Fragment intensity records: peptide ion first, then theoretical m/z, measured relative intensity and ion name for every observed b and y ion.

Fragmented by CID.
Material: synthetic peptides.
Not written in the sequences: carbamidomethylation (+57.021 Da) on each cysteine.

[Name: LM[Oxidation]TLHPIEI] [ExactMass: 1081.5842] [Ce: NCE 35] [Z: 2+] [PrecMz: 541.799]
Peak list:
261.145;160 <y2+>
355.189;80 <b6++>
362.174;40 <b3+>
374.229;20 <y3+>
411.731;230 <b7++>
471.281;280 <y4+>
475.258;240 <b4+>
476.252;999 <b8++>
485.257;310 <y8++>
608.340;90 <y5+>
612.317;260 <b5+>
709.370;40 <b6+>
721.424;50 <y6+>
822.472;689 <y7+>
951.497;250 <b8+>
969.507;40 <y8+>

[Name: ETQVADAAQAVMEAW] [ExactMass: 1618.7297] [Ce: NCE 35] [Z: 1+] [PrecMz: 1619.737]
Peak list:
715.326;43 <b7+>
786.363;130 <b8+>
834.381;130 <y7+>
905.419;87 <y8+>
914.421;130 <b9+>
976.456;43 <y9+>
985.458;478 <b10+>
1084.527;652 <b11+>
1215.567;261 <b12+>
1344.610;478 <b13+>
1389.647;43 <y13+>
1415.647;999 <b14+>

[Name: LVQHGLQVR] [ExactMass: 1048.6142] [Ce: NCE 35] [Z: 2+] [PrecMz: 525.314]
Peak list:
175.119;64 <y1+>
213.160;129 <b2+>
274.187;64 <y2+>
341.218;145 <b3+>
355.209;193 <y6++>
402.246;242 <y3+>
419.238;274 <y7++>
438.259;32 <b8++>
468.772;274 <y8++>
478.277;242 <b4+>
515.330;242 <y4+>
535.299;48 <b5+>
572.352;902 <y5+>
648.383;97 <b6+>
709.410;999 <y6+>
776.441;64 <b7+>
837.469;419 <y7+>
875.510;113 <b8+>

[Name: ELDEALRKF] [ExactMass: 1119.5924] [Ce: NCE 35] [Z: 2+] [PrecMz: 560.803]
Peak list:
166.086;95 <y1+>
243.134;95 <b2+>
294.181;190 <y2+>
358.161;95 <b3+>
382.227;428 <y6++>
414.217;95 <b7++>
439.740;428 <y7++>
450.282;285 <y3+>
478.264;999 <b8++>
487.203;571 <b4+>
496.282;856 <y8++>
634.404;380 <y5+>
671.325;95 <b6+>
763.446;380 <y6+>
827.426;285 <b7+>
878.473;380 <y7+>
955.521;190 <b8+>

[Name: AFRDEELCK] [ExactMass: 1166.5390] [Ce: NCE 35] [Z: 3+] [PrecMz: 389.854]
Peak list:
147.113;50 <y1+>
210.617;50 <y3++>
219.113;70 <b2+>
245.624;130 <b4++>
275.139;50 <y4++>
307.143;140 <y2+>
310.145;140 <b5++>
339.660;40 <y5++>
375.214;360 <b3+>
420.228;430 <y3+>
431.209;60 <b7++>
475.224;999 <y7++>
490.241;90 <b4+>
511.224;30 <b8++>
549.270;919 <y4+>
619.283;40 <b5+>
678.313;30 <y5+>
748.326;40 <b6+>

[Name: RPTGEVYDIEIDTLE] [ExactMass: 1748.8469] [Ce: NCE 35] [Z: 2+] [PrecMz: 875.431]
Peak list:
261.145;25 <y2+>
362.192;25 <y3+>
477.219;63 <y4+>
541.273;38 <b5+>
580.783;63 <b10++>
590.303;51 <y5+>
637.325;139 <b11++>
640.341;76 <b6+>
694.838;114 <b12++>
719.346;101 <y6+>
745.362;999 <b13++>
801.904;835 <b14++>
803.405;101 <b7+>
832.430;51 <y7+>
918.432;101 <b8+>
1031.516;354 <b9+>
1110.520;38 <y9+>
1160.558;266 <b10+>
1273.642;316 <b11+>
1388.669;89 <b12+>
1489.717;89 <b13+>

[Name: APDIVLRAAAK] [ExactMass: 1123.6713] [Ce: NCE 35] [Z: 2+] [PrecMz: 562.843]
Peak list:
169.097;20 <b2+>
218.150;70 <y2+>
284.124;220 <b3+>
289.187;50 <y3+>
315.208;20 <y6++>
360.224;70 <y4+>
364.742;40 <y7++>
383.235;30 <b7++>
397.208;200 <b4+>
418.753;50 <b8++>
421.285;410 <y8++>
454.272;100 <b9++>
478.798;380 <y9++>
489.790;160 <b10++>
496.277;190 <b5+>
516.325;200 <y5+>
527.324;999 <y10++>
609.361;30 <b6+>
629.409;380 <y6+>
728.478;519 <y7+>
765.462;90 <b7+>
836.499;100 <b8+>
841.562;180 <y8+>
907.536;370 <b9+>
956.589;200 <y9+>
978.573;440 <b10+>
1053.641;10 <y10+>

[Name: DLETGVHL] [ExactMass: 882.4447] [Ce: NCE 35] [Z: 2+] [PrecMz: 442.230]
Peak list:
132.102;128 <y1+>
213.129;209 <y4++>
229.118;116 <b2+>
269.161;35 <y2+>
328.174;151 <y6++>
358.161;81 <b3+>
368.229;93 <y3+>
376.682;488 <b7++>
384.716;999 <y7++>
425.251;174 <y4+>
459.209;58 <b4+>
516.230;58 <b5+>
526.298;105 <y5+>
615.298;197 <b6+>
655.341;163 <y6+>
752.357;395 <b7+>

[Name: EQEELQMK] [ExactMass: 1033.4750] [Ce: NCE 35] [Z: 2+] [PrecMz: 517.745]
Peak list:
147.113;13 <y1+>
258.108;26 <b2+>
260.152;38 <y4++>
278.153;500 <y2+>
389.194;102 <y6++>
406.212;999 <y3+>
629.278;13 <b5+>
648.339;269 <y5+>
777.381;346 <y6+>